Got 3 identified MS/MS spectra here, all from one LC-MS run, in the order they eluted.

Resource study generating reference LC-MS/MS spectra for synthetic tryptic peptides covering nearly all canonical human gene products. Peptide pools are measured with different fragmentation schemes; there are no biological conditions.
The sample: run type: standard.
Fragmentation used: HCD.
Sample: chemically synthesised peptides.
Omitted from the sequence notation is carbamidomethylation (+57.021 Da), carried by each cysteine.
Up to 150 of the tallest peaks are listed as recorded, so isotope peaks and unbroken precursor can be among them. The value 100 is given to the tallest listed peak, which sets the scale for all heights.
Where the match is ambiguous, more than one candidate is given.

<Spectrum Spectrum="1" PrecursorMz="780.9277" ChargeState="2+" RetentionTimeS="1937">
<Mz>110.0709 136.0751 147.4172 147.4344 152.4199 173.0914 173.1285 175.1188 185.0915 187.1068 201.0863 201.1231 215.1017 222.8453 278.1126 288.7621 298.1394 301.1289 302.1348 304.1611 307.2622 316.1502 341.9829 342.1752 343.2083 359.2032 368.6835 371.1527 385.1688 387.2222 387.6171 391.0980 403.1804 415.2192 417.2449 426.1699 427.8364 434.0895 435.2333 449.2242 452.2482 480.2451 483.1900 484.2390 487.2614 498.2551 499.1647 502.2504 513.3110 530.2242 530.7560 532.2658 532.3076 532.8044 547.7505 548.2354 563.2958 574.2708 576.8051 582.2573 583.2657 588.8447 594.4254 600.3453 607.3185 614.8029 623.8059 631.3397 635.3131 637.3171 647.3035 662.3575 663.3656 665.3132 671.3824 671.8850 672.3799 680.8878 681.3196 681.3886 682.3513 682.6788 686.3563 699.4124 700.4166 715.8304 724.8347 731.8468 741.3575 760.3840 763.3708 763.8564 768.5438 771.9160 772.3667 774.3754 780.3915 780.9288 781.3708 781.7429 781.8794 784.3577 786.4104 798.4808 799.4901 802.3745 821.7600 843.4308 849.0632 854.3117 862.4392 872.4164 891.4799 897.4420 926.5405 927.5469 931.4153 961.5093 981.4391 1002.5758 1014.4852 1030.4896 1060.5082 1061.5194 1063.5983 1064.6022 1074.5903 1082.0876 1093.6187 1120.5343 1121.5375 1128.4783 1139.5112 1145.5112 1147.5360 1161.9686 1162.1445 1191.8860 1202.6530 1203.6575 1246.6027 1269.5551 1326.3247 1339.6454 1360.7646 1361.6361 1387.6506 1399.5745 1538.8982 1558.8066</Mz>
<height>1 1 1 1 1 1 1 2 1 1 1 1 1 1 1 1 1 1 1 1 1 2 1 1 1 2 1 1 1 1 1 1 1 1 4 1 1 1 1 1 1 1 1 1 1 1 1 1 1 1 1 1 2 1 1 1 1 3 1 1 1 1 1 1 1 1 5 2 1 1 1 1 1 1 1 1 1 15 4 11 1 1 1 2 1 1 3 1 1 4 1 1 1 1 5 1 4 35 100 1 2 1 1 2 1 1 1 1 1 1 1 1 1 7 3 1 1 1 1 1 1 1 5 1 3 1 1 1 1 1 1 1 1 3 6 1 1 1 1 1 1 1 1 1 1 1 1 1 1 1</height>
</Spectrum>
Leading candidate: AEPSLHQVVLQPSR, 0.99
Matched intensity: 32%
Peaks accounted for: y1 (175.1188), y3 (359.2032), y4 (487.2614), y5 (600.3453), y6 (699.4124), y7 (798.4808), y8 (926.5405), y9 (1063.5983), y9(2+) (532.3076), y10(2+) (588.8447), y12 (1360.7646), y12(2+) (680.8878), b2 (201.0863), b3 (298.1394), b4 (385.1688), b5 (498.2551), b6 (635.3131), b7 (763.3708), b8 (862.4392), b9 (961.5093), b10 (1074.5903), b11 (1202.6530), y3-NH3 (342.1752), y12-H2O(2+) (671.8850), y12-NH3(2+) (672.3799), b5-H2O (480.2451), a2 (173.0914), a6 (607.3185), p-H2O(2+) (771.9160), p(2+) (780.9288), internal PSLH (435.2333), internal PSLHQ (563.2958), internal PSLHQV (662.3575), imm(H) (110.0709), y9(2+) 13C (532.8044), y12(2+) 13C (681.3886), y6 13C (700.4166), y7 13C (799.4901), y8 13C (927.5469), y9 13C (1064.6022), b11 13C (1203.6575)

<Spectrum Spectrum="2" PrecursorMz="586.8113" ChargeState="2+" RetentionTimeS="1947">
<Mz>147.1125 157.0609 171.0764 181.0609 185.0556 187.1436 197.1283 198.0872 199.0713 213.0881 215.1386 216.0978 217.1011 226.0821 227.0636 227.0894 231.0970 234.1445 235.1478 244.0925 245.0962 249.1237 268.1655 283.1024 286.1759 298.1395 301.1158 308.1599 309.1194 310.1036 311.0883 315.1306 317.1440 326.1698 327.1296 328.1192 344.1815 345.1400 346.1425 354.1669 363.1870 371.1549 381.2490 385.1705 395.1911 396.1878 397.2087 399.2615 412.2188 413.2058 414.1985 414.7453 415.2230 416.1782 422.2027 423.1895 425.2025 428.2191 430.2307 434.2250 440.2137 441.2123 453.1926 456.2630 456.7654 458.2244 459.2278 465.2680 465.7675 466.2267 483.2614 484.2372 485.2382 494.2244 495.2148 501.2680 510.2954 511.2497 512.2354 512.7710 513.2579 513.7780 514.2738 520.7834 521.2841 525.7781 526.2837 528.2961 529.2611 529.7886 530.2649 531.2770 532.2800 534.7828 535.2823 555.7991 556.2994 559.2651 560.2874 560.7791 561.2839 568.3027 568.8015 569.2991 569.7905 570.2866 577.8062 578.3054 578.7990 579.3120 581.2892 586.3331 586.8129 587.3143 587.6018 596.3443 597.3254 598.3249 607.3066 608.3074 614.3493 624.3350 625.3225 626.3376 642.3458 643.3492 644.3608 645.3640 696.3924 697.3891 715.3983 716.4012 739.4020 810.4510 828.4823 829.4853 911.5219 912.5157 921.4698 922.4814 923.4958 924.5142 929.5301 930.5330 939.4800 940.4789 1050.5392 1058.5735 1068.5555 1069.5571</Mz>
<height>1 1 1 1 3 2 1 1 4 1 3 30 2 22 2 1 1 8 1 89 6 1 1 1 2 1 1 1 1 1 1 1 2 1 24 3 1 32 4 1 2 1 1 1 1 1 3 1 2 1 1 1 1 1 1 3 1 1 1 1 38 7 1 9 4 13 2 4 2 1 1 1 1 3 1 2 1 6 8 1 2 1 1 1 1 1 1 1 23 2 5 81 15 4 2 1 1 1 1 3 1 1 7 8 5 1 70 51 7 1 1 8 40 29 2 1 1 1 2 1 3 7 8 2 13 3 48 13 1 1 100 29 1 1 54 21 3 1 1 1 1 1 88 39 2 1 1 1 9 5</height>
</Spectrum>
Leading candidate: NETLALPAESK, 0.99
Matched intensity: 89%
Peaks accounted for: y1 (147.1125), y2 (234.1445), y3 (363.1870), y4 (434.2250), y5 (531.2770), y6 (644.3608), y7 (715.3983), y8 (828.4823), y8(2+) (414.7453), y9 (929.5301), y9(2+) (465.2680), y10 (1058.5735), y10(2+) (529.7886), b2 (244.0925), b3 (345.1400), b4 (458.2244), b5 (529.2611), b6 (642.3458), b7 (739.4020), b9 (939.4800), y7-H2O (697.3891), y9-H2O (911.5219), y9-H2O(2+) (456.2630), y10-H2O(2+) (520.7834), b2-H2O (226.0821), b2-NH3 (227.0636), b3-H2O (327.1296), b4-H2O (440.2137), b5-H2O (511.2497), b5-NH3 (512.2354), b6-H2O (624.3350), b6-NH3 (625.3225), b9-H2O (921.4698), a2 (216.0978), a3 (317.1440), a4 (430.2307), a5 (501.2680), a6 (614.3493), p-H2O(2+) (577.8062), p(2+) (586.8129), internal TL-CO (187.1436), internal TL-H2O (197.1283), internal ET-H2O (213.0881), internal TL (215.1386), internal ET (231.0970), internal TLA-H2O (268.1655), internal TLA (286.1759), internal PAE (298.1395), internal ETL-H2O (326.1698), internal ETL (344.1815), internal PAES (385.1705), internal TLAL (399.2615), a2 13C (217.1011), y2 13C (235.1478), b2 13C (245.0962), b3 13C (346.1425), y9-H2O(2+) 13C (456.7654), b4 13C (459.2278), y9(2+) 13C (465.7675), y10-H2O(2+) 13C (521.2841), b5 13C (530.2649), y5 13C (532.2800), p-H2O(2+) 13C (578.3054), p(2+) 13C (587.3143), b6 13C (643.3492), y6 13C (645.3640), y7 13C (716.4012), y8 13C (829.4853), b9-H2O 13C (922.4814), y9 13C (930.5330), b9 13C (940.4789)

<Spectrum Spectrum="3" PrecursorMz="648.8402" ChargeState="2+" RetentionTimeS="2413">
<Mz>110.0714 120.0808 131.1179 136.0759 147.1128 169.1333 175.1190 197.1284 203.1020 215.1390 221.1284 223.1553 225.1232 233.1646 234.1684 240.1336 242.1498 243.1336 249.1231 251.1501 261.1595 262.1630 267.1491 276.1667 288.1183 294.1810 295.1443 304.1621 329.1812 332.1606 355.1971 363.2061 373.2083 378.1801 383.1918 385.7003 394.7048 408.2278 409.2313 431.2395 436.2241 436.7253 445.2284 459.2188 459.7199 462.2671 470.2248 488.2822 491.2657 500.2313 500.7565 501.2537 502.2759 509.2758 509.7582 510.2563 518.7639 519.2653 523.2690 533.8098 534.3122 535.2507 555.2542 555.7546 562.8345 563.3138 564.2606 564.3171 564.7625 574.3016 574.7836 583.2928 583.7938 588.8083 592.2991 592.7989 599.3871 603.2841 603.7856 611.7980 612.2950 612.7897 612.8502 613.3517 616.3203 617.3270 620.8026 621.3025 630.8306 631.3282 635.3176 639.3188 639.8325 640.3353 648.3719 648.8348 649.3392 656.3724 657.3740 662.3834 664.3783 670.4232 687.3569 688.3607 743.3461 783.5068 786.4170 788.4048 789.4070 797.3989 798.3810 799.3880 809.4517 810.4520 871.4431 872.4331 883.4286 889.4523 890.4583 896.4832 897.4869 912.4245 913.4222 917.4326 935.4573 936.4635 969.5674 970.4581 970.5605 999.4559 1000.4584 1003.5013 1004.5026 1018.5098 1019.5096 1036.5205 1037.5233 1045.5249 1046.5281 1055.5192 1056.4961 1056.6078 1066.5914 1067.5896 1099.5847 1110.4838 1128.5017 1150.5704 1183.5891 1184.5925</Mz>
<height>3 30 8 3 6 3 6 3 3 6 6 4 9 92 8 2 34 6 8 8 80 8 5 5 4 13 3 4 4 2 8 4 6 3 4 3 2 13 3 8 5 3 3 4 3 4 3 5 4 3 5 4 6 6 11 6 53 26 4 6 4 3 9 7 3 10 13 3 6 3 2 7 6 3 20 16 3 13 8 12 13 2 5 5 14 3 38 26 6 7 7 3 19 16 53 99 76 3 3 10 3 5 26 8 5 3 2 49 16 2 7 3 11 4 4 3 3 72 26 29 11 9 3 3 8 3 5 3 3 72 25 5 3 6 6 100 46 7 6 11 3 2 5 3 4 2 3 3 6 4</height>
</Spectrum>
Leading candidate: LFFTTANAHFK, 0.99
Matched intensity: 50%
Peaks accounted for: y1 (147.1128), y2 (294.1810), y3 (431.2395), y4 (502.2759), y5 (616.3203), y6 (687.3569), y7 (788.4048), y7(2+) (394.7048), y8 (889.4523), y8(2+) (445.2284), y9 (1036.5205), y9(2+) (518.7639), y10 (1183.5891), y10(2+) (592.2991), b2 (261.1595), b3 (408.2278), b4 (509.2758), b9 (1003.5013), b10 (1150.5704), y7-H2O(2+) (385.7003), y8-H2O (871.4431), y8-NH3 (872.4331), y8-H2O(2+) (436.2241), y9-H2O (1018.5098), y9-H2O(2+) (509.7582), y10-H2O(2+) (583.2928), b4-H2O (491.2657), a2 (233.1646), p-H2O(2+) (639.8325), internal TT (203.1020), internal FT-CO (221.1284), internal FT (249.1231), internal FF-CO (267.1491), internal FF (295.1443), imm(H) (110.0714), imm(F) (120.0808), a2 13C (234.1684), b2 13C (262.1630), b3 13C (409.2313), y8-H2O(2+) 13C (436.7253), y9-H2O(2+) 13C (510.2563), y9(2+) 13C (519.2653), y10-H2O(2+) 13C (583.7938), y10(2+) 13C (592.7989), y5 13C (617.3270), p-H2O(2+) 13C (640.3353), y6 13C (688.3607), y7 13C (789.4070), y8 13C (890.4583), b9 13C (1004.5026), y9-H2O 13C (1019.5096), y9 13C (1037.5233), y10 13C (1184.5925)